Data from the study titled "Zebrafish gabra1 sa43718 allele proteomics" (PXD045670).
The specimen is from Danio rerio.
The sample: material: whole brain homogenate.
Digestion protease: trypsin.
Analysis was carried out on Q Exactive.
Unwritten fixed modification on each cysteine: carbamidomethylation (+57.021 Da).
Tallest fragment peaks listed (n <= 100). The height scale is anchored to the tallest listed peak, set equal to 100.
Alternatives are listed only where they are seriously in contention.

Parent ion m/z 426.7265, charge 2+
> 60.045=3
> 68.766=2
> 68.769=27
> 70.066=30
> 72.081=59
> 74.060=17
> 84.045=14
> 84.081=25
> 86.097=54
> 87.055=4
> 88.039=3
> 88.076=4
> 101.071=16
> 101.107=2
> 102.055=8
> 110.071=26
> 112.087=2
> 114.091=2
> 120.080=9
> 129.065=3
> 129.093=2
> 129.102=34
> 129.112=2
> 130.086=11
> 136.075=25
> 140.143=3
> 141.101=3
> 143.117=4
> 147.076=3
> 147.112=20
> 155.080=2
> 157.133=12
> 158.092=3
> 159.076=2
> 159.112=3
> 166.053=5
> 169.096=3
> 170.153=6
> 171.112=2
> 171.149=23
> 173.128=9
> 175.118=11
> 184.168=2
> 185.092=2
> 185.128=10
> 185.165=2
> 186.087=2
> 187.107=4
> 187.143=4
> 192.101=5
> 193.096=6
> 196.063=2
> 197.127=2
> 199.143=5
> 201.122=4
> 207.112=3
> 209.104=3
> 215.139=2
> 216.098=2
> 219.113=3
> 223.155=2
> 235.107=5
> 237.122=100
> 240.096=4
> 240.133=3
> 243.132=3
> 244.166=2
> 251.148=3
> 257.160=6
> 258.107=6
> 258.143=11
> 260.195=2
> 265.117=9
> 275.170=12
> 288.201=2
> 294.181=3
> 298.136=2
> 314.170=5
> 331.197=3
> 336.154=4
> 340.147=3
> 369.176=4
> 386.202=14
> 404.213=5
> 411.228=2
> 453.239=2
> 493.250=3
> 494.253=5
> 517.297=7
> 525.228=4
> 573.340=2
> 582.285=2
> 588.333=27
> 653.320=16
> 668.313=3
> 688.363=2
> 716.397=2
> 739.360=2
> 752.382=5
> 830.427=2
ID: TYAIEQK, 99%
Formula: C38H61N9O13
Monoisotopic mass: 851.4389 Da
Mass error: -0.5 ppm
Cleavages seen: 5 of 6
From protein: Mitochondrial carrier homolog 2 (mtch2, Q9PUL9)
Matched peaks:
mz,ion
74.060,a1
84.045,imm E-H2O
84.081,imm K-NH3
86.097,imm L/I
101.071,imm Q
101.107,imm K
102.055,imm E
129.102,y1-H2O
130.086,y1-NH3
136.075,imm Y
147.112,y1
237.122,a2
257.160,y2-H2O
258.143,y2-NH3
265.117,b2
275.170,y2
314.170,int(AIE)
336.154,b3
386.202,y3-H2O
404.213,y3
517.297,y4
588.333,y5